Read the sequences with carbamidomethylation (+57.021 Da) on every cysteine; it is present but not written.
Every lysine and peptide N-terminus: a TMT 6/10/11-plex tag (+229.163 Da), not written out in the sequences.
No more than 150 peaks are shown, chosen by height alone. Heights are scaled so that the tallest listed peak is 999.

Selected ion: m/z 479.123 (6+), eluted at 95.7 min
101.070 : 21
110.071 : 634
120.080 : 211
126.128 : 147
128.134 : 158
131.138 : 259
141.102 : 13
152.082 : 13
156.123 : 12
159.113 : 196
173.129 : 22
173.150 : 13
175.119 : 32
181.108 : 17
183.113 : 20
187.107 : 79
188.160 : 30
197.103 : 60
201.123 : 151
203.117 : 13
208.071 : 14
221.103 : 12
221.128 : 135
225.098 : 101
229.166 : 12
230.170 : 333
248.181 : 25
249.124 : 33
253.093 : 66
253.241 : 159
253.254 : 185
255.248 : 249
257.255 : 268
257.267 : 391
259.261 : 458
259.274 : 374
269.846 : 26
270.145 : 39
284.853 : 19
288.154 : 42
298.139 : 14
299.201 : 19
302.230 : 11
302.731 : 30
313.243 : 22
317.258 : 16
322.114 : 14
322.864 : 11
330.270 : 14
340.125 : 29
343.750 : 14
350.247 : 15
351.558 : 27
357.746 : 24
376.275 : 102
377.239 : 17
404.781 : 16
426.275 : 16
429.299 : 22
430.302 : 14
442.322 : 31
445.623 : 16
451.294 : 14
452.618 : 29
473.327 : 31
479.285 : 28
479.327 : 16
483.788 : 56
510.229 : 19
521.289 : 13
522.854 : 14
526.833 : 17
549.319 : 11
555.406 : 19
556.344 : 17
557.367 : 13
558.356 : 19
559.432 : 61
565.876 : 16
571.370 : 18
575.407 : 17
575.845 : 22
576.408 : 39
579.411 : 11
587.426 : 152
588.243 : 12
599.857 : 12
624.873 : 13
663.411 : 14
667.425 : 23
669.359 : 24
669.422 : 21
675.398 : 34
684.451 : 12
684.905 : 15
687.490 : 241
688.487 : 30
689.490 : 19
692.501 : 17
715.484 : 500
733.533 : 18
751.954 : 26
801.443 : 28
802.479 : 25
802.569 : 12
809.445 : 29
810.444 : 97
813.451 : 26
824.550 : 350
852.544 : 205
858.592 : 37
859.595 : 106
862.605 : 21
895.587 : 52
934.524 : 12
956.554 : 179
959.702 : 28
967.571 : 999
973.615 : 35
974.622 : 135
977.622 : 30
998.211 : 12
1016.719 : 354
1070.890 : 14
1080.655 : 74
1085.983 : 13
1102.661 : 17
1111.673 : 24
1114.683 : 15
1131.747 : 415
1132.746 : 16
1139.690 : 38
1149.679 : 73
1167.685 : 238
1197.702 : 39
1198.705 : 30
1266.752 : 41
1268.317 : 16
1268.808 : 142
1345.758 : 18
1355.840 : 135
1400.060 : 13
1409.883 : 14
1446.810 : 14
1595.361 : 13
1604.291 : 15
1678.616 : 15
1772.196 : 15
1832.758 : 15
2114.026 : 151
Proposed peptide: KQHDISVTFSHDGLLKK (99%)
Theoretical neutral mass: 2868.6997 Da
Explained intensity: 62%
Precursor neutral mass: 2868.694 Da
Residues the ladder does not order: none
Fragment assignments: 101.070 -> immonium Q, 110.071 -> immonium H, 120.080 -> immonium F, 126.128 -> tag reporter, 128.134 -> tag reporter, 131.138 -> tag reporter, 159.113 -> SV-CO internal, 173.129 -> IS-CO internal, 183.113 -> IS-H2O internal, 187.107 -> SV internal, 197.103 -> SH-CO internal, 201.123 -> IS internal, 221.128 -> TF-CO internal, 225.098 -> SH internal, 230.170 -> intact tag, 249.124 -> TF internal, 253.093 -> HD internal, 270.145 -> SVT-H2O internal, 284.853 -> b3³⁺, 288.154 -> SVT internal, 322.114 -> SHD-H2O internal, 340.125 -> SHD internal, 376.275 -> y1, 452.618 -> y8³⁺, 557.367 -> y6-H2O²⁺, 559.432 -> a1, 587.426 -> b1, 624.873 -> b7-H2O²⁺, 669.422 -> y8-H2O²⁺, 675.398 -> b8-H2O²⁺, 687.490 -> a2, 688.487 -> a2+i, 689.490 -> a2+2i, 715.484 -> b2, 733.533 -> y2, 751.954 -> y9²⁺, 802.479 -> y10²⁺, 824.550 -> a3, 852.544 -> b3, 959.702 -> y4, 967.571 -> b4, 1016.719 -> y5, 1080.655 -> b5, 1131.747 -> y6, 1132.746 -> y6+i, 1139.690 -> a6, 1149.679 -> b6-H2O, 1167.685 -> b6, 1266.752 -> b7, 1268.808 -> y7, 1355.840 -> y8

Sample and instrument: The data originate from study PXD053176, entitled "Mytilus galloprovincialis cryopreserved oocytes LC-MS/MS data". Sample organism: Mytilus galloprovincialis. Recorded for this sample: material: oocytes; multiplexed conditions: seawater control, DMSO 1.5 M, ethylene glycol 1.5 M, each cryoprotectant with flash freezing or monitored slow freezing; fraction: 7. Enzyme: trypsin. Instrument of acquisition: LTQ Orbitrap Elite.